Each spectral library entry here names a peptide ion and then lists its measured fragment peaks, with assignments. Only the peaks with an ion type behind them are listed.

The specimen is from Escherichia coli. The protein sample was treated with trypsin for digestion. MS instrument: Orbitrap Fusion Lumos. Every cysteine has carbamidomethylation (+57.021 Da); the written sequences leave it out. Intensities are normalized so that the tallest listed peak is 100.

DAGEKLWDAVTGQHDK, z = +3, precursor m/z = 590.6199
129.102 12 "y1-H2O", 147.113 3 "y1", 159.076 34 "a2", 159.092 8 "Imm-W", 173.128 4 "internal-VT-CO", 187.071 21 "b2", 201.123 3 "internal-VT", 244.093 4 "b3",
253.093 7 "internal-HD", 262.139 7 "y2", 292.643 4 "y5^2", 334.161 3 "y6-H2O^2", 343.167 18 "y6^2", 373.135 6 "b4", 392.700 5 "y7^2", 399.198 20 "y3",
424.194 5 "internal-TGQH", 428.219 4 "y8^2", 428.249 7 "internal-GEKL", 438.173 5 "internal-GQHD", 458.214 7 "b8^2", 493.733 5 "b9^2", 501.229 4 "b5", 510.229 3 "y4-NH3",
527.257 5 "y4", 584.279 35 "y5", 584.950 3 "p-NH3^3", 596.302 6 "b6-H2O", 614.320 12 "b6", 667.315 6 "y6-H2O", 685.326 100 "y6", 699.362 3 "y12^2",
699.862 4 "y12^2+i", 772.396 3 "a7", 784.394 21 "y7", 792.396 9 "y14^2", 800.393 17 "b7", 855.432 11 "y8", 915.421 24 "b8", 968.450 5 "b9-H2O",
970.457 10 "y9", 986.458 26 "b9", 1156.539 6 "y10", 1269.616 3 "y11"
How sure: 99%

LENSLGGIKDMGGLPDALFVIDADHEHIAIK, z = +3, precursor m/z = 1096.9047
120.081 25 "Imm-F", 129.102 71 "y1-H2O", 147.112 21 "y1", 185.092 21 "internal-PD-CO", 185.128 27 "internal-AL", 213.087 51 "internal-PD", 215.139 42 "a2", 242.186 31 "y2-H2O",
284.123 100 "internal-PDA", 315.166 26 "internal-NSL", 331.233 40 "y3", 397.207 36 "internal-LPDA", 424.244 30 "y7^2", 426.199 29 "b4-H2O", 444.209 22 "b4", 444.318 21 "y4",
544.276 24 "internal-PDALF", 557.292 21 "b5", 581.377 35 "y5", 643.346 23 "internal-PDALFV", 684.358 21 "b14-H2O^2", 754.402 25 "y13^2", 754.899 41 "y13^2+i", 784.421 28 "b8",
799.399 24 "b16^2", 834.919 55 "b17^2", 846.458 28 "y15^2", 847.480 64 "y7", 952.507 24 "y17^2", 1014.518 23 "b20^2", 1027.545 23 "b10", 1033.543 57 "y9",
1148.567 80 "y10", 1261.652 87 "y11", 1272.631 32 "b13", 1357.718 22 "y26-H2O^2", 1360.725 51 "y12", 1385.710 88 "b14", 1507.792 63 "y13"
How sure: 99%

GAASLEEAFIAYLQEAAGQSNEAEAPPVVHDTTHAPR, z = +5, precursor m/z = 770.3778
120.081 5 "Imm-F", 129.066 6 "b2", 136.076 22 "Imm-Y", 143.081 3 "internal-AA", 186.087 4 "internal-GQ", 200.103 6 "b3", 201.087 8 "internal-EA", 202.082 4 "internal-SN",
242.149 5 "internal-LQ", 244.092 5 "internal-NE", 258.108 7 "internal-QE", 272.171 5 "y2", 294.180 6 "internal-PPV", 311.135 3 "internal-QEA-H2O", 312.118 6 "internal-EEA-H2O", 329.145 8 "internal-QEA",
330.129 3 "internal-EEA", 331.124 4 "internal-SNE", 348.192 3 "internal-IAY", 371.193 4 "internal-LQE", 382.207 4 "b5-H2O", 393.249 6 "internal-PPVV", 405.212 4 "internal-YLQ", 442.902 3 "y12^3",
467.728 7 "y8^2", 511.249 3 "b6-H2O", 517.262 4 "y9^2", 615.323 15 "y11^2", 645.334 4 "internal-PPVVHD", 663.849 100 "y12^2", 682.362 12 "y6", 699.367 20 "y13^2",
729.342 6 "b8", 754.885 6 "y14-H2O^2", 755.385 7 "y14-H2O^2+i", 763.889 14 "y14^2", 797.393 13 "y7", 799.407 22 "y15^2", 863.928 3 "y16^2", 864.432 5 "y16^2+i",
876.411 7 "b9", 934.451 19 "y8", 964.468 8 "y18^2", 989.492 3 "b10", 1033.518 11 "y9", 1057.007 3 "y20^2", 1060.530 9 "b11", 1132.588 3 "y10",
1223.597 5 "b12", 1229.636 11 "y11", 1230.640 13 "y11+i", 1326.693 17 "y12", 1397.725 3 "y13"
How sure: 99%

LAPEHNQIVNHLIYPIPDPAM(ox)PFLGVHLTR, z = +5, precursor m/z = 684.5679
120.080 7 "Imm-F", 136.076 18 "Imm-Y", 141.102 8 "internal-AP-CO", 157.133 8 "a2", 169.097 16 "internal-AP", 175.119 8 "y1", 185.092 16 "internal-PD-CO", 185.128 13 "b2",
213.087 29 "internal-PD", 263.658 8 "y4^2", 276.167 5 "y2", 284.124 10 "internal-DPA", 316.132 34 "internal-PAM(ox)", 381.177 10 "internal-PDPA", 389.249 8 "y3", 431.159 8 "internal-DPAM(ox)",
452.248 30 "y12^3", 520.306 26 "y9^2", 522.941 12 "y14^3", 526.310 15 "y4", 528.211 20 "internal-PDPAM(ox)", 561.825 9 "y10-CH4SO^2", 562.326 11 "y10-CH4SO^2+i", 593.823 15 "y10^2",
627.322 39 "b11^2", 645.869 23 "y12-CH4SO^2", 675.354 5 "b12-NH3^2", 677.868 57 "y12^2", 682.398 31 "y6", 735.382 6 "y13^2", 740.407 79 "b13^2", 751.910 10 "y14-CH4SO^2",
752.409 12 "y14-CH4SO^2+i", 783.909 35 "y14^2", 795.485 17 "y7", 813.427 7 "b14-NH3^2", 821.938 66 "b14^2", 927.004 5 "b16^2", 942.553 11 "y8", 1022.582 5 "y9-NH3",
1039.604 100 "y9", 1116.579 11 "b10", 1122.642 6 "y10-CH4SO", 1186.639 6 "y10"
How sure: 99%

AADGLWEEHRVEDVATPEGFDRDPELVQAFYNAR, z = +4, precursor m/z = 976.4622
120.081 9 "Imm-F", 136.076 21 "Imm-Y", 143.081 11 "b2", 159.092 14 "Imm-W", 175.119 11 "y1", 244.093 10 "internal-ADG", 258.108 7 "b3", 315.129 19 "b4",
357.177 9 "internal-ADGL", 389.182 12 "b10^3", 400.219 28 "a5", 428.214 11 "b5", 583.272 9 "b10^2", 626.292 11 "b17^3", 670.331 9 "y5", 697.330 8 "b12^2",
741.369 16 "y6", 754.841 34 "b13^2", 789.903 22 "y13^2", 804.375 18 "b14^2", 804.879 21 "b14^2+i", 839.894 20 "b15^2", 869.427 16 "y7", 881.413 10 "b16-H2O^2",
890.422 15 "b16^2", 949.465 33 "y16^2", 972.216 13 "p-NH3^4", 972.468 10 "p-NH3^4+i", 1011.158 21 "y26^3", 1013.986 14 "y17^2", 1054.177 19 "y27^3", 1062.510 100 "y18^2",
1097.189 27 "y28^3", 1113.035 25 "y19^2", 1148.550 25 "y20^2", 1159.214 84 "y29^3", 1196.907 9 "y30^3", 1198.083 18 "y21^2", 1215.919 15 "y31^3", 1254.263 21 "y32^3",
1307.675 32 "y11"
How sure: 99%